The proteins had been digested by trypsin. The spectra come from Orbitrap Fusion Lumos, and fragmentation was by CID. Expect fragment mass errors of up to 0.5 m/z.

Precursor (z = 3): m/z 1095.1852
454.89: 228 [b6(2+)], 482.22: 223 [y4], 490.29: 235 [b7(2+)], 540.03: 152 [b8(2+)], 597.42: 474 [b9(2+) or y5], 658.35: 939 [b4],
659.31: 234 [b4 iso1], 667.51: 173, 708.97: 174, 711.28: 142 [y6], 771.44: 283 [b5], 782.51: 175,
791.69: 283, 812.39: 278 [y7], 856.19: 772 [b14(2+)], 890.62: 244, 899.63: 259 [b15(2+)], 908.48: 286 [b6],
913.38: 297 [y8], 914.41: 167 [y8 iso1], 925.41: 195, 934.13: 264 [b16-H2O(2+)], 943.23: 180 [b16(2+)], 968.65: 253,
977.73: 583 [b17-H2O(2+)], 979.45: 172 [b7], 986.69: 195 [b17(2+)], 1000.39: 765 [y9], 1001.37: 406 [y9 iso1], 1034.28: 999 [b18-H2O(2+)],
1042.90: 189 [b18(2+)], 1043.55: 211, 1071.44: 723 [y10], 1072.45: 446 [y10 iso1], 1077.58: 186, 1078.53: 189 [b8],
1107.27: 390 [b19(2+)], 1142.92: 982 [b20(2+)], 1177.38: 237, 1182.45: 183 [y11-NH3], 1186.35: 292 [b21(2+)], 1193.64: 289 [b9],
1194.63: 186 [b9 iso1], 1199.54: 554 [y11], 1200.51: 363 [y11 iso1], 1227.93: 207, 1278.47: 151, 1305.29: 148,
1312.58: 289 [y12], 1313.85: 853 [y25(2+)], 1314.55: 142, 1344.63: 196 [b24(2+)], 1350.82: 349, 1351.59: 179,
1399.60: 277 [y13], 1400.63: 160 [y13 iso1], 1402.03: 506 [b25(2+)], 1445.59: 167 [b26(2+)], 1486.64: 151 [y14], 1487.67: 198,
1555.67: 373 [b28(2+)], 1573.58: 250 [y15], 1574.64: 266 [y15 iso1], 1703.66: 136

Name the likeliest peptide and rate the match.
[TMT6plex]-EALDIHAVDGTTEESSSLQASTTNDSGYR, almost certain, 99%

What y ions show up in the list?
y4, y6, y7, y8, y9, y10, y11, y12, y13, y14, y15 and y25.

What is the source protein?
MAX gene-associated protein (MGA, Q8IWI9), residues 672 to 700.

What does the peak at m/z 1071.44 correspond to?
For m/z 1071.44, the assignment is y10: the last 10 residues (ASTTNDSGYR), charge 1+.